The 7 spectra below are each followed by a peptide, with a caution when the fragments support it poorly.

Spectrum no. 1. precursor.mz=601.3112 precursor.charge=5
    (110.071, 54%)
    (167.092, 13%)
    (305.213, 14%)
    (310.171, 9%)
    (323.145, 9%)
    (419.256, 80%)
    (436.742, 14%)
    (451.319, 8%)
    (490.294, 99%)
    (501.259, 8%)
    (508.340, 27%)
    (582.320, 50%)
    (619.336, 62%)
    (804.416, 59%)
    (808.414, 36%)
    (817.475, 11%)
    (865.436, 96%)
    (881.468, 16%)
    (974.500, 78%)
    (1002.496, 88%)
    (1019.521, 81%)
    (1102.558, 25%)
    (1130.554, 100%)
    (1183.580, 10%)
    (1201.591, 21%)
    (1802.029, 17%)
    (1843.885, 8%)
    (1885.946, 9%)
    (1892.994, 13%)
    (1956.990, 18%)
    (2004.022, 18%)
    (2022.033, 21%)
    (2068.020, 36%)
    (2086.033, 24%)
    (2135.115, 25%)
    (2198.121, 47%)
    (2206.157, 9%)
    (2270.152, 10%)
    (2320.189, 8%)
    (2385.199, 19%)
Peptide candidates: {"(tmtpro)-NAENAIEALK(tmtpro)EYEPEM(ox)GK(tmtpro) plus a calcium ion in place of two protons (+37.947 Da), site not determined": "85%", "(tmtpro)-NAENAIEALK(tmtpro)EYEP(ox)EMGK(tmtpro) + a calcium ion in place of two protons (+37.947 Da) (site open)": "5%"}
The doubt is over which residue is modified.
What each peak is for the leading candidate:
305.21	cleaved tag
419.26	b1
451.32	y1
490.29	b2
508.34	y2
619.34	b3
804.42	b5
817.48	y5-CH4SO
881.47	y5
1885.95	y10
1892.99	y11-CH4SO
1956.99	y11
2022.03	y12-CH4SO
2068.02	y12-H2O
2086.03	y12
2135.12	y13-CH4SO
2206.16	y14-CH4SO
2270.15	y14
2320.19	y15-CH4SO

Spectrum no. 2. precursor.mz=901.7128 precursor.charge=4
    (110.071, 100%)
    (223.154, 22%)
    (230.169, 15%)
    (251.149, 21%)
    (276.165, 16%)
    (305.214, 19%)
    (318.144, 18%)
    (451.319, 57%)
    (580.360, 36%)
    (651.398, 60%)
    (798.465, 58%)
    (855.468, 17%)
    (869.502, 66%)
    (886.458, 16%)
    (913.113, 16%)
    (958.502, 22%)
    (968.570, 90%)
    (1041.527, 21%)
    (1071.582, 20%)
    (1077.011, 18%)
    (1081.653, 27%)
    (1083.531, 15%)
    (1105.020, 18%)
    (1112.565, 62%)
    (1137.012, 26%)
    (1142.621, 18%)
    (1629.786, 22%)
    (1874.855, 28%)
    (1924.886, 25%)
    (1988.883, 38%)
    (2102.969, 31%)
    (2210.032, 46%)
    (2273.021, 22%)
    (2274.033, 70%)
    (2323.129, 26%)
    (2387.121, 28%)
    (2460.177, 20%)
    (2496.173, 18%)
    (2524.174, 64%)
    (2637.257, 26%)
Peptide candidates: {"(tmtpro)-LRPEDM(ox)FETW(kyn)EDDLNGIHIVAFAEK(tmtpro)": "30%", "something unlisted": "70%"}
What each peak is:
110.07	imm(H)
223.15	internal IH-CO
251.15	internal IH
305.21	cleaved tag
451.32	y1
580.36	y2
651.40	y3
798.47	y4
869.50	y5
968.57	y6
1081.65	y7
1137.01	b16++
1629.79	b10
1924.89	b13-CH4SO
1988.88	b13
2273.02	b16

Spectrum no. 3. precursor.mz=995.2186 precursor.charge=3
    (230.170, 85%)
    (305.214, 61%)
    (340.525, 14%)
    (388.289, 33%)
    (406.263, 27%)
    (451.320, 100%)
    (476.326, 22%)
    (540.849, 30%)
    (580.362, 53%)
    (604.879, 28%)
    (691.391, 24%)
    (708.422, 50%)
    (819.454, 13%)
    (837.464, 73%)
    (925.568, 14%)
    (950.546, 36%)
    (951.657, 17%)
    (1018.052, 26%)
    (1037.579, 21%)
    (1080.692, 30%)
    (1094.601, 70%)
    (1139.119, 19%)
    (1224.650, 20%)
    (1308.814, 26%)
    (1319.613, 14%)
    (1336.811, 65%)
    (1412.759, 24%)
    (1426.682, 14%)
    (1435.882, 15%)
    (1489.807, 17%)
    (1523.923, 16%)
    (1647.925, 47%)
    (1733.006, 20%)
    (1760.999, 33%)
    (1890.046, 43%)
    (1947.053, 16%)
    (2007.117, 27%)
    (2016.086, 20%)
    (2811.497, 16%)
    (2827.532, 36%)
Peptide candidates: {"(tmtpro)-TK(tmtpro)LEQQVD(-h2o)DLEGSLEQEK(tmtpro)": "45%", "(tmtpro)-TK(tmtpro)LEQQVDD(-h2o)LEGSLEQEK(tmtpro)": "45%"}
The doubt is over which residue is modified.
What each peak is for the leading candidate:
305.21	cleaved tag
406.26	b1
451.32	y1
476.33	b3++
540.85	b4++
580.36	y2
604.88	b5++
691.39	y3-NH3
708.42	y3
819.45	y4-H2O
837.46	y4
950.55	y5
951.66	b3
1037.58	y6
1080.69	b4
1094.60	y7
1308.81	a6
1336.81	b6
1435.88	b7
1647.93	b9
1733.01	a10
1761.00	b10
1890.05	b11
1947.05	b12
2016.09	b13-H2O

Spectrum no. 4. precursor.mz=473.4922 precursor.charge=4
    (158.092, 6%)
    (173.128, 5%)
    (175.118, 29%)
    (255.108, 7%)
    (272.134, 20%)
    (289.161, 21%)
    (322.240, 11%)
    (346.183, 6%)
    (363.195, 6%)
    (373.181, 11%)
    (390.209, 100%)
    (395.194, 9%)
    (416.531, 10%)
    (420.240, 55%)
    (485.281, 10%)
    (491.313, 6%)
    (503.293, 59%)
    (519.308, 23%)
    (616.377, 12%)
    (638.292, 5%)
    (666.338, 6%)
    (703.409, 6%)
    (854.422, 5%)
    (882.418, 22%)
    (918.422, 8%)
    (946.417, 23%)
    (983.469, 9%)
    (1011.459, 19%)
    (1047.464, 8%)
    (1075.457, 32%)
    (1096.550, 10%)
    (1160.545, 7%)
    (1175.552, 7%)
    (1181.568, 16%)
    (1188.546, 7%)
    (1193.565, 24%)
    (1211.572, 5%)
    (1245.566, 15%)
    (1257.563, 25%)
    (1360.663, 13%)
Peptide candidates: {"(tmtpro)-DVM(ox)LEELSLLTNR plus a calcium ion in place of two protons (+37.947 Da), site not determined": "90%"}
What each peak is:
158.09	y1-NH3
175.12	y1
272.13	y2-NH3
289.16	y2
373.18	y3-NH3
390.21	y3
420.24	b1
485.28	y4-H2O
491.31	a2
503.29	y4
519.31	b2
616.38	y5
666.34	b3
703.41	y6
1011.46	b6-CH4SO
1047.46	a6
1075.46	b6
1160.55	a7
1188.55	b7
1211.57	b8-CH4SO
1257.56	b8-H2O

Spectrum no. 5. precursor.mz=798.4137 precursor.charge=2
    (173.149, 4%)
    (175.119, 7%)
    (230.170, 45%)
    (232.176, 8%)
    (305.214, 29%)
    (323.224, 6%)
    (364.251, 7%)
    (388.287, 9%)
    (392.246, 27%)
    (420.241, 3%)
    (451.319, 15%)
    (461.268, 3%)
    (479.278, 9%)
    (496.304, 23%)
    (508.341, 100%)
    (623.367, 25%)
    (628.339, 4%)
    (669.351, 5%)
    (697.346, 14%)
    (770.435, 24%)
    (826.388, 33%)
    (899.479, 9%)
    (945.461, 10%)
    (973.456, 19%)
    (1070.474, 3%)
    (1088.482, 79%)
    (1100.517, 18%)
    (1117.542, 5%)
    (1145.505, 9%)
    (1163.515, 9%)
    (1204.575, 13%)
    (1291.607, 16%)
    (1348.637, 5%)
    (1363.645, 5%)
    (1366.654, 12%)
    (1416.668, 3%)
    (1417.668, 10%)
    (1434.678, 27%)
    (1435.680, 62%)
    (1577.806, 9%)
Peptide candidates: {"(tmtpro)-SSW(diox)EFDGK(tmtpro)": "90%"}
What each peak is:
305.21	cleaved tag
364.25	a1
392.25	b1
451.32	y1
461.27	b2-H2O
479.28	b2
508.34	y2
623.37	y3
669.35	a3
697.35	b3
770.44	y4
826.39	b4
899.48	y5
945.46	a5
973.46	b5
1070.47	b6-H2O
1088.48	b6
1100.52	y6-NH3
1117.54	y6
1145.51	b7
1204.58	y7

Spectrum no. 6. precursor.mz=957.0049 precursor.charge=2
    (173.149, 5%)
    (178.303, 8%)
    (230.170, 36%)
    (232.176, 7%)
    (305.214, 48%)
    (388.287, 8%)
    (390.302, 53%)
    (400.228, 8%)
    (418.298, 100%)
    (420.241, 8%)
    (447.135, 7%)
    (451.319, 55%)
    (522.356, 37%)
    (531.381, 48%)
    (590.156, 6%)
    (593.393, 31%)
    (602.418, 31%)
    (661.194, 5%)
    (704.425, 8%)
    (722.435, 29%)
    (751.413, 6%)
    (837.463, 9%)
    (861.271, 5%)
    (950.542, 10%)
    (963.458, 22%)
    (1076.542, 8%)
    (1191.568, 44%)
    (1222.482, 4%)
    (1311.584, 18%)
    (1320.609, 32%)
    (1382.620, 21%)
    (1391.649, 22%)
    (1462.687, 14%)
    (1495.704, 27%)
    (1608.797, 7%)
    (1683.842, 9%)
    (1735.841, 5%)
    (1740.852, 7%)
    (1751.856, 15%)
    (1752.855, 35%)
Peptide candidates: {"[+304.2071]-ILAC[+45.9877]D[-18.0106]DLDEAAK[+304.2071]": "20%", "[+304.2071]-ILAC[+45.9877]DD[-18.0106]LDEAAK[+304.2071]": "20%", "something unlisted": "60%"}
The doubt is over which residue is modified.
What each peak is for the leading candidate:
305.21	cleaved tag
390.30	a1
418.30	b1
451.32	y1
522.36	y2
531.38	b2
593.39	y3
602.42	b3
704.43	y4-H2O
722.44	y4
751.41	b4
837.46	y5
950.54	y6
963.46	b6
1076.54	b7
1191.57	b8
1311.58	y9
1320.61	b9
1382.62	y10
1391.65	b10
1462.69	b11
1495.70	y11

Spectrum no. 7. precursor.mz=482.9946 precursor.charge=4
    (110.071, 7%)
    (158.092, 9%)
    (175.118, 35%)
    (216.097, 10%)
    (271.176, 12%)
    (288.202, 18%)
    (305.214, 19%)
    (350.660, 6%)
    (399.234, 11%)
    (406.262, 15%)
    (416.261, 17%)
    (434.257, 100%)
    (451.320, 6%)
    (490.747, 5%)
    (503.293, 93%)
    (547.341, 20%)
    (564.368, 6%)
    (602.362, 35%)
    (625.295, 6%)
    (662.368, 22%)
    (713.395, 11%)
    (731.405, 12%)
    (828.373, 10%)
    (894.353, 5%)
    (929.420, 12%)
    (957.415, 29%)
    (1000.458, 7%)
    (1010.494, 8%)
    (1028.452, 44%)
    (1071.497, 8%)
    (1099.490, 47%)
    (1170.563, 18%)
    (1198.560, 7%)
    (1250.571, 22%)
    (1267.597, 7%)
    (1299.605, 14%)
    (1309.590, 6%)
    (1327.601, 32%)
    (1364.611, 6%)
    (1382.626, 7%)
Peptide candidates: {"(tmtpro)-EIDQEAAVEVSQLR with a calcium ion in place of two protons (+37.947 Da) (unlocalised)": "90%"}
What each peak is:
158.09	y1-NH3
175.12	y1
216.10	internal SQ
271.18	y2-NH3
288.20	y2
305.21	cleaved tag
399.23	y3-NH3
406.26	a1
416.26	y3
434.26	b1
503.29	y4
547.34	b2
602.36	y5
625.30	y11-H2O++
662.37	b3
713.40	y6-H2O
731.41	y6
929.42	a5
957.42	b5
1000.46	a6
1028.45	b6
1071.50	a7
1099.49	b7
1170.56	a8
1198.56	b8
1250.57	y11-NH3
1267.60	y11
1299.61	a9
1309.59	b9-H2O
1327.60	b9
1364.61	y12-H2O
1382.63	y12

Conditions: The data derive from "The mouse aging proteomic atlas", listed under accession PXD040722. Taxon: Mus musculus. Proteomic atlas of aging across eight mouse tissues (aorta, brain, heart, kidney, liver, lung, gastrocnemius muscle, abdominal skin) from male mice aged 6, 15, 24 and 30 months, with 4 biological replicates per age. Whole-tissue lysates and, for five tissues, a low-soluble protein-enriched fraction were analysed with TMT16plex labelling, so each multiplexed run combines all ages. The protein sample was treated with trypsin for digestion. The experiment used Orbitrap Fusion Lumos as its mass spectrometer.